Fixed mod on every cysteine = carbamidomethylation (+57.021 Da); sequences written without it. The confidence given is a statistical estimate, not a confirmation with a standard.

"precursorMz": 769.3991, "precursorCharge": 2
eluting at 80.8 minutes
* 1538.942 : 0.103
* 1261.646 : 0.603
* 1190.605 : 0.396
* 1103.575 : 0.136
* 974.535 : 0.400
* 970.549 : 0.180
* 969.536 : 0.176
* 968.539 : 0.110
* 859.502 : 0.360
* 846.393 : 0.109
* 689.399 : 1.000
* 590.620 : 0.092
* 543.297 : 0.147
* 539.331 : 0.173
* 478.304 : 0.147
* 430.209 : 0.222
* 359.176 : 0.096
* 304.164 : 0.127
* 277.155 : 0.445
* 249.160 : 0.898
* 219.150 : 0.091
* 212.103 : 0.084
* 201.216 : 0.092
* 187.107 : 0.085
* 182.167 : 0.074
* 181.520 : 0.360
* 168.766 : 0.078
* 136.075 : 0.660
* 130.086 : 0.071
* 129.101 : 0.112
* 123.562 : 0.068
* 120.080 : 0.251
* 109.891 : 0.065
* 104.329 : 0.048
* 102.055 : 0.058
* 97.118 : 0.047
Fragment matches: y4 478.30, y6 689.40, y8 859.50, y9 974.54, y10 1103.58, y11 1190.61, y12 1261.65, b2 277.16, y1-H2O 129.10, y1-NH3 130.09, a2 249.16, internal PN 212.10, internal PNFA 430.21, internal PNFAI 543.30, E immonium 102.06, F immonium 120.08, Y immonium 136.08
Rank 1: YLASEDGLPNFAIK 0.99
Modified residues: none | Chemical formula: C71H108N16O22 | Explained intensity: 73% | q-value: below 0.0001 | From protein: Regulator of chromosome condensation (RCC1) repeat-containing protein (TGME49_310290, S8ES19) | Protein positions: 734-747 | Protein's organism: Toxoplasma gondii | Observed mass: 1536.784 Da

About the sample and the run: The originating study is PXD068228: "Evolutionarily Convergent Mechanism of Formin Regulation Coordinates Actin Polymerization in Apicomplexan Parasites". The analysed material came from Toxoplasma gondii ME49. Proteins were proteolysed with trypsin. Measurements were performed with Orbitrap Eclipse as the instrument.